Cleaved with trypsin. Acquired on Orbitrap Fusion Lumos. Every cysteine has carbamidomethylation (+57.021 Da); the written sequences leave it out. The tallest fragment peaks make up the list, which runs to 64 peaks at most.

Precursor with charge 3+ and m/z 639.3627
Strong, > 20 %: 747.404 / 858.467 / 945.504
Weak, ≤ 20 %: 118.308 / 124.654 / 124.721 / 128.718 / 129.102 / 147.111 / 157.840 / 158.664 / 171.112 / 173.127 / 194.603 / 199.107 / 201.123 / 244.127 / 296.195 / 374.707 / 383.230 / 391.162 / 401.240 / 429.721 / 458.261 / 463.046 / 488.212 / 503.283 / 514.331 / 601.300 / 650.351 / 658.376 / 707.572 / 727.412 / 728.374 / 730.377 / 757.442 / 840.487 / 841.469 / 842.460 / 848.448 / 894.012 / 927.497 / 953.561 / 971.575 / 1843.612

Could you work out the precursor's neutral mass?
From (m/z − 1.00728) × 3 we get 1915.066 Da.

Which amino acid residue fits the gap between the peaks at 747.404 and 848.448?
A residue mass of 101.048, that of threonine (T), matches the observed gap of 101.044.

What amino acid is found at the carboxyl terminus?
Lysine, written K.

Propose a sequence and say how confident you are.
ISLSIKDTLPTPFENIK [99%]

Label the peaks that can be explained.
| m/z | ion |
|---|---|
| 147.111 | y1 |
| 503.283 | y4 |
| 650.351 | y5 |
| 747.404 | y6 |
| 848.448 | y7 |
| 945.504 | y8 |
| 201.123 | b2 |
| 401.240 | b4 |
| 757.442 | b7 |
| 971.575 | b9 |
| 129.102 | y1-18 |
| 730.377 | y6-17 |
| 927.497 | y8-18 |
| 296.195 | b3-18 |
| 383.230 | b4-18 |
| 840.487 | b8-18 |
| 841.469 | b8-17 |
| 953.561 | b9-18 |
| 173.127 | a2 |
| 171.112 | int. PT-28 |
| 199.107 | int. PT |
| 244.127 | int. KD |
| 391.162 | int. FEN |
| 458.261 | int. IKDT |
| 488.212 | int. PFEN |
| 601.300 | int. PFENI |